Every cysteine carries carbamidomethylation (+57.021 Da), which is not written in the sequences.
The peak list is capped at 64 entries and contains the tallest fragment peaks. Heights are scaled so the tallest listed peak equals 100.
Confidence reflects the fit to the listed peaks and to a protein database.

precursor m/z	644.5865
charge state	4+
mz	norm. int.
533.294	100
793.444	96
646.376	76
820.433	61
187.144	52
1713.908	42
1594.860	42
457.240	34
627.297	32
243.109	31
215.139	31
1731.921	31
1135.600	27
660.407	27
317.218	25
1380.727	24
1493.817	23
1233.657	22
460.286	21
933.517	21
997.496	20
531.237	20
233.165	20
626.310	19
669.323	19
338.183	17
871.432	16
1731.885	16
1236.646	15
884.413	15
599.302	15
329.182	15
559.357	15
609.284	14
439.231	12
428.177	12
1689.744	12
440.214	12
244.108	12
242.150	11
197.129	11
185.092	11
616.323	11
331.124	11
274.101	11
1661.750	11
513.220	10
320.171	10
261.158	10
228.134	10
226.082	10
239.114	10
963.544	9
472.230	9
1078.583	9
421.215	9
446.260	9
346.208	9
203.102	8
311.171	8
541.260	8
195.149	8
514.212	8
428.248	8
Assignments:
y3 +GLK: 317.22
y4 +E: 446.26
y5 +S: 533.29
y6 +L: 646.38
y7 +F: 793.44
y9 +GL: 963.54
y10 +N(+0.98): 1078.58
y11 +G: 1135.60
y12 +T: 1236.65
b2 +TL: 215.14
b3 +N: 329.18
b4 +Q: 457.24
b6 +PD: 669.32
b8 +SQ: 884.41
b9 +L: 997.50
y4-H2O: 428.25
b2-H2O: 197.13
b3-H2O: 311.17
b4-H2O: 439.23
b4-NH3: 440.21
a2: 187.14
int. TT-H2O: 185.09
int. TT: 203.10
int. LN: 228.13
int. LF-CO: 233.17
int. QL: 242.15
int. NQ: 243.11
int. LF: 261.16
int. TGN(+0.98): 274.10
int. DSQ: 331.12
int. QPDS: 428.18
int. PDSQL: 541.26
Candidate: TLNQPDSQLQLTTGN(+0.98)GLFLSEGLK (98%)
Mods: deamidation on N15
Chemical formula: C112H183N29O40
Theoretical neutral mass: 2574.3177 Da
Explained intensity: 55%
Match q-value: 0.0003
Species: Homo sapiens
Precursor neutral mass: 2574.317 Da

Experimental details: Organism: Homo sapiens. Recorded for this sample: material: cerebrospinal fluid. The protease used was trypsin. The experiment used Q Exactive as its mass spectrometer. Fragments with a clear isotope pattern were recalculated as singly charged ions.